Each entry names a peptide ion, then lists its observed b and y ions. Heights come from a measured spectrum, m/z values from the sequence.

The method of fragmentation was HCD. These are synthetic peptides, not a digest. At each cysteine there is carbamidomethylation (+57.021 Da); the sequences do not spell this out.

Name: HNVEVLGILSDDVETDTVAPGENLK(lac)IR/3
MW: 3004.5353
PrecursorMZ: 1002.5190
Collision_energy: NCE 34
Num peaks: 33
175.119 16 y1+
252.109 13 b2+
288.203 6 y2+
351.178 8 b3+
375.201 2 b7++
431.743 4 b8++
480.220 15 b4+
488.285 2 b9++
488.319 6 y3+
499.785 14 y8++
535.304 4 y9++
579.289 19 b5+
601.403 4 y4+
692.373 17 b6+
715.446 14 y5+
749.394 19 b7+
844.489 5 y6+
862.478 37 b8+
901.510 15 y7+
975.562 17 b9+
998.563 100 y8+
1062.594 2 b10+
1069.600 66 y9+
1168.668 13 y10+
1177.621 3 b11+
1269.716 7 y11+
1292.648 14 b12+
1384.743 4 y12+
1391.717 7 b13+
1485.791 4 y13+
1520.759 6 b14+
1614.833 2 y14+
1736.834 2 b16+

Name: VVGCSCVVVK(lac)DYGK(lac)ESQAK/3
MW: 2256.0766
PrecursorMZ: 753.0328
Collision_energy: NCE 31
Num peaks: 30
147.113 19 y1+
199.144 25 b2+
218.150 25 y2+
256.166 4 b3+
346.208 9 y3+
381.703 5 y6++
410.214 3 y7++
416.196 8 b4+
433.241 34 y4+
491.746 14 y8++
503.228 10 b5+
549.259 1 y9++
562.283 46 y5+
638.307 2 b11++
649.317 12 y10++
698.851 6 y11++
748.350 1 b13++
762.327 1 b7+
762.399 19 y6+
819.421 100 y7+
877.935 1 y14++
982.484 46 y8+
1020.474 2 b17++
1079.511 1 y18++
1097.511 72 y9+
1160.580 4 b10+
1297.627 32 y10+
1396.695 15 y11+
1495.764 4 y12+
1594.832 1 y13+

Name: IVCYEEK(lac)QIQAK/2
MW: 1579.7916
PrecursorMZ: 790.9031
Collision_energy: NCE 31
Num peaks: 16
147.113 83 y1+
213.160 82 b2+
218.150 100 y2+
346.208 45 y3+
459.293 48 y4+
523.280 6 y8++
561.760 3 b8++
587.351 36 y5+
604.812 10 y9++
618.302 2 b9++
787.467 26 y6+
916.510 43 y7+
994.455 1 b7+
1045.552 98 y8+
1122.514 1 b8+
1208.616 74 y9+

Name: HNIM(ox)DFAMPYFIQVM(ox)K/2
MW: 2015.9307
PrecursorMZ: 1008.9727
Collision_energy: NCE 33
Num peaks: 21
147.113 20 y1+
252.109 100 b2+
294.148 47 y2+
365.193 35 b3+
393.217 28 y3+
512.229 11 b4+
521.275 44 y4+
521.276 44 y8++
537.231 9 b9++
627.255 15 b5+
634.359 15 y5+
692.297 5 b11++
753.362 7 y12++
774.324 12 b6+
845.361 43 b7+
976.402 97 b8+
1041.544 28 y8+
1236.518 33 b10+
1243.621 7 y10+
1383.586 22 b11+
1496.670 9 b12+

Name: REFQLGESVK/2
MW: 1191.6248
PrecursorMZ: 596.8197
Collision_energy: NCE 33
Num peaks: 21
147.113 89 y1+
246.181 23 y2+
286.151 7 b2+
333.213 26 y3+
337.685 5 b5++
366.195 8 b6++
430.717 4 b7++
433.219 4 b3+
462.256 2 y4+
474.233 11 b8++
519.277 11 y5+
561.278 33 b4+
632.361 5 y6+
674.362 36 b5+
731.383 33 b6+
760.420 2 y7+
860.426 70 b7+
907.488 17 y8+
947.458 100 b8+
1036.531 3 y9+
1046.526 49 b9+

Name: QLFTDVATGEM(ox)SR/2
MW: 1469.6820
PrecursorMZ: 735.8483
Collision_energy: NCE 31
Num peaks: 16
175.119 83 y1+
242.150 100 b2+
262.151 20 y2+
348.653 5 y6++
389.218 43 b3+
409.186 25 y3+
538.229 13 y4+
595.250 48 y5+
605.293 10 b5+
696.298 57 y6+
767.335 90 y7+
866.404 48 y8+
981.431 71 y9+
1082.478 61 y10+
1229.547 67 y11+
1342.631 1 y12+

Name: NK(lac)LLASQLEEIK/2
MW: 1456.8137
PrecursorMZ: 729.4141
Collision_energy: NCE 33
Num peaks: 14
147.113 11 y1+
260.197 9 y2+
315.166 100 b2+
389.239 5 y3+
428.250 40 b3+
518.282 9 y4+
541.334 5 b4+
612.372 2 b5+
631.366 7 y5+
759.425 3 y6+
846.457 22 y7+
917.494 39 y8+
1030.578 52 y9+
1143.662 45 y10+